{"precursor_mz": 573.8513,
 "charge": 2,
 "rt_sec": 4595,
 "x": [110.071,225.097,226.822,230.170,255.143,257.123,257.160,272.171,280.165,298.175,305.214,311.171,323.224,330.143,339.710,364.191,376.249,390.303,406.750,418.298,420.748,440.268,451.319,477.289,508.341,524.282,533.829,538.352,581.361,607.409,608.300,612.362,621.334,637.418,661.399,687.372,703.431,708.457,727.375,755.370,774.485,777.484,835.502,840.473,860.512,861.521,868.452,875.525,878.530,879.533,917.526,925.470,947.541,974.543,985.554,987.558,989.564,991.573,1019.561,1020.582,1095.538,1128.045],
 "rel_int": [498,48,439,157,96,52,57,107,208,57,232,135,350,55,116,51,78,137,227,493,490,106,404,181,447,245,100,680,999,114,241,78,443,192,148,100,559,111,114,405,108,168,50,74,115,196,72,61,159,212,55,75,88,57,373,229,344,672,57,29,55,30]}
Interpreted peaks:
- 272.171: y_2+ +PR
- 418.298: b_1+ +[TMTpro]-L
- 661.399: b_3+ +GW
- 774.485: b_4+ +L
- 875.525: b_5+ +T
- 255.143: y_2-NH3+
- 390.303: a_1+
- 305.214: intact tag
Sequence: [TMTpro]-LGWLTPR
Certainty: probable, 85%
Alternatives: other, unlikely, 15%
Modified residues: a TMTpro tag on the N-terminus
Mass error: -0.1 ppm
Intensity explained: 11%
Backbone bonds with an ion: 4 of 6
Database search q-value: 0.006
Order not shown by the fragments: G2-W3, P6-R7
Likely interfering peptide: [TMTpro]-LYPVTMAVSK[TMTpro] (3+, m/z 573.01): y_1+ 451.319, y_2+ 538.352, b_2+ 581.361, y_3+ 637.418, y_4+ 708.457, b_4+ 777.484, b_5+ 878.530

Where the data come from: Digested with trypsin. Run on Orbitrap Fusion Lumos.